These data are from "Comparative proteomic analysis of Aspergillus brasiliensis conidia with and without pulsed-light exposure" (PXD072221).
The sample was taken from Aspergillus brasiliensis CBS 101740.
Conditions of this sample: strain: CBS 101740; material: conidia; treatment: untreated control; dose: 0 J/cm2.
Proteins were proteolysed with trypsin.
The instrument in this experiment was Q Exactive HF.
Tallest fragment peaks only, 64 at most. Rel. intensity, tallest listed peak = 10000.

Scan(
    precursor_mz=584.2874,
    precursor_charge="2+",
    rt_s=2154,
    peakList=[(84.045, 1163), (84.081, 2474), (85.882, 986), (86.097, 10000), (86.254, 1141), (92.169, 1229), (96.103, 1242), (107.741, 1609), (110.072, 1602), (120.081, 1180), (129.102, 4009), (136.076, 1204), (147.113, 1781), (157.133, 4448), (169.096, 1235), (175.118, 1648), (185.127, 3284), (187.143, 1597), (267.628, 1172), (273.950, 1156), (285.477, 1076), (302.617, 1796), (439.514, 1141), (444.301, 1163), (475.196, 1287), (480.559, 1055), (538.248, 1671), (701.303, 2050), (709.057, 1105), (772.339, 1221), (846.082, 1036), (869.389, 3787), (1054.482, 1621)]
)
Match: IANPAYFEDK
Match probability: 99%
Modified residues: none | Precursor mass error: -0.5 ppm | Intensity explained: 64% | Cleavages seen: 7 of 9 | From protein: Calnexin (ASPBRDRAFT_27695, A0A1L9USY7) | Protein positions: 381-390 | Species: Aspergillus brasiliensis | Observed mass: 1166.560 Da
Assignments: 84.045 (Imm-E-18) | 84.081 (Imm-K-17) | 86.097 (Imm-L/I) | 120.081 (Imm-F) | 129.102 (y1-18) | 136.076 (Imm-Y) | 147.113 (y1) | 157.133 (a2) | 169.096 (internal-PA) | 185.127 (b2) | 538.248 (y4) | 701.303 (y5) | 772.339 (y6) | 869.389 (y7) | 1054.482 (y9)